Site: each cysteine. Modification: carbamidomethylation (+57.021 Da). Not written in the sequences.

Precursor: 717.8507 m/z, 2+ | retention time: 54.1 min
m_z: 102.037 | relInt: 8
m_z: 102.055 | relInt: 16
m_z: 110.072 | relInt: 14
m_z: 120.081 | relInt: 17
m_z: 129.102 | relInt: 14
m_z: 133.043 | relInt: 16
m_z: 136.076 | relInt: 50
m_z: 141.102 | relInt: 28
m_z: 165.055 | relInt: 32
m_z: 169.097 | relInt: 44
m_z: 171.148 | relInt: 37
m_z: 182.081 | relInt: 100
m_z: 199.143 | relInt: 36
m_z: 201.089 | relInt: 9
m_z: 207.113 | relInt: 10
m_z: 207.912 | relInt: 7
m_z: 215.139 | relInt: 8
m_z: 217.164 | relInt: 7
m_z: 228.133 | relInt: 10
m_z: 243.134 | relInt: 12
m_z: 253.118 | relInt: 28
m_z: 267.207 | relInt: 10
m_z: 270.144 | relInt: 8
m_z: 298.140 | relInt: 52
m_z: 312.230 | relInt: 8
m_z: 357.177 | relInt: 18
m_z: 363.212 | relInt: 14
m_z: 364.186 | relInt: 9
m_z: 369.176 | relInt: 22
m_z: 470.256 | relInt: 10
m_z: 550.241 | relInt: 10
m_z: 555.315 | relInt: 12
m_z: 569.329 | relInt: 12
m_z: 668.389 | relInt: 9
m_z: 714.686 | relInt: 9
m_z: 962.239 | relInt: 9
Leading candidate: VVLENIGCPAEAY
ID confidence: very strong, 99%
PTMs: only the fixed ones
Monoisotopic mass: 1433.6861 Da
Precursor mass error: +0.5 ppm
Matched intensity: 73%
Backbone bonds with an ion: 7 of 12
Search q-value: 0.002
From protein: Apolipoprotein N (Apon, A6KSB3)
Neutral mass: 1433.687 Da
Specificity: one end was not made by the enzyme
Order taken from the database: E4-N5, G7-C8, P9-E11
Ions assigned: 102.055 -> Imm-E; 133.043 -> Imm-C(cam); 136.076 -> Imm-Y; 141.102 -> internal-PA-CO; 169.097 -> internal-PA; 171.148 -> a2; 182.081 -> y1; 199.143 -> b2; 201.089 -> internal-AE; 215.139 -> internal-LE-CO; 228.133 -> internal-NI; 243.134 -> internal-LE; 253.118 -> y2; 298.140 -> internal-PAE; 312.230 -> b3; 357.177 -> internal-LEN; 369.176 -> internal-PAEA; 550.241 -> y5; 555.315 -> b5; 668.389 -> b6

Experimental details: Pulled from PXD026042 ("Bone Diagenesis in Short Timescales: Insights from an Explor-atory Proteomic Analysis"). Taxonomy: Rattus rattus. Sample conditions: material: limb bone; extract: acid-insoluble guanidine hydrochloride extract. Protease for the digest: trypsin. These spectra were measured on Q Exactive HF.